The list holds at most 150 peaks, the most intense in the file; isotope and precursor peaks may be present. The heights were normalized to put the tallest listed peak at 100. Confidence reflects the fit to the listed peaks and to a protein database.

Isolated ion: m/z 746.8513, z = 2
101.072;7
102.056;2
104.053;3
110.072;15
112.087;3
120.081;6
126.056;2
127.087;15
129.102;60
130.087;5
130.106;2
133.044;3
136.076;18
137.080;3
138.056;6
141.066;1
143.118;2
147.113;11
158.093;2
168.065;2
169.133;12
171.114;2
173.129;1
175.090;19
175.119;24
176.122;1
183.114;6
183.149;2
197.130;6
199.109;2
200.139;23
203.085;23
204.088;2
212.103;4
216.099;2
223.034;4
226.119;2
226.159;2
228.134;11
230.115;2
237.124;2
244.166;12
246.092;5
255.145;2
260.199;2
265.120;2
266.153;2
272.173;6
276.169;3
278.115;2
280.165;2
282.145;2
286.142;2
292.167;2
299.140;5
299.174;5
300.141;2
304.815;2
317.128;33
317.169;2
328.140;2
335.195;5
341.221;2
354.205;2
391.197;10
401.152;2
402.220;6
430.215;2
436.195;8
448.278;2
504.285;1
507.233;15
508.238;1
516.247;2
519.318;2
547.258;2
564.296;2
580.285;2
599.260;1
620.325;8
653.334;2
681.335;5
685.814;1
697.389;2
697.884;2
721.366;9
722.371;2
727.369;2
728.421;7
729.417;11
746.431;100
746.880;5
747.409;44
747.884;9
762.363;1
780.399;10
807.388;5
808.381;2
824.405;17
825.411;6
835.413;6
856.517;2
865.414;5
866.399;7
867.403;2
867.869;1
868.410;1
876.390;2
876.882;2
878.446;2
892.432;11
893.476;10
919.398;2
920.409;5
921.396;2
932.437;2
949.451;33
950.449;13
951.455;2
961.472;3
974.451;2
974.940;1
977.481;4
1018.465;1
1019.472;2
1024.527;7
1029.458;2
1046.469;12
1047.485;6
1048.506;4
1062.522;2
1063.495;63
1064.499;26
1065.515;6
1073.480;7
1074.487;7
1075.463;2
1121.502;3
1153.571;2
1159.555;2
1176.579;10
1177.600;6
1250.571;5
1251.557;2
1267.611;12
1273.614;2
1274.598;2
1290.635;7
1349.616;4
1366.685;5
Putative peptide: AMNINGGNTLAC(cam)TR
Conf.: 99%
Modified residues: carbamidomethylation on C12 | Chemical formula: C58H101N21O21S2 | Monoisotopic mass: 1491.6922 Da | Error: -2.8 ppm | Intensity explained: 33% | Cleavages seen: 12 of 13 | Protein match: Succinate dehydrogenase [ubiquinone] iron-sulfur subunit, mitochondrial (SDHB, P21912) | Protein positions: 102-115 | Species: Homo sapiens | Order not fixed by the main ion series: A1-M2
Annotated peaks:
imm. M	104.053
imm. R-NH3	112.087
imm. C(cam)	133.044
y1-NH3	158.093
a2	175.090
y1	175.119
y1 13C	176.122
b2	203.085
b2 13C	204.088
y2	276.169
b3	317.128
a4	402.220
b4	430.215
y3	436.195
y4	507.233
y4 13C	508.238
y11-NH3++	580.285
y5	620.325
y6	721.366
y6 13C	722.371
y7	835.413
y8	892.432
y9-NH3	932.437
y9	949.451
y9 13C	950.449
y9 13C2	951.455
y10-NH3	1046.469
y10	1063.495
y10 13C	1064.499
y11-NH3	1159.555
y11	1176.579
y12	1290.635

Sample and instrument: Source organism: Homo sapiens. Sample conditions: material: liver tissue; method: LC-MS/MS, Q Exactive HF. The spectra were recorded with HCD fragmentation.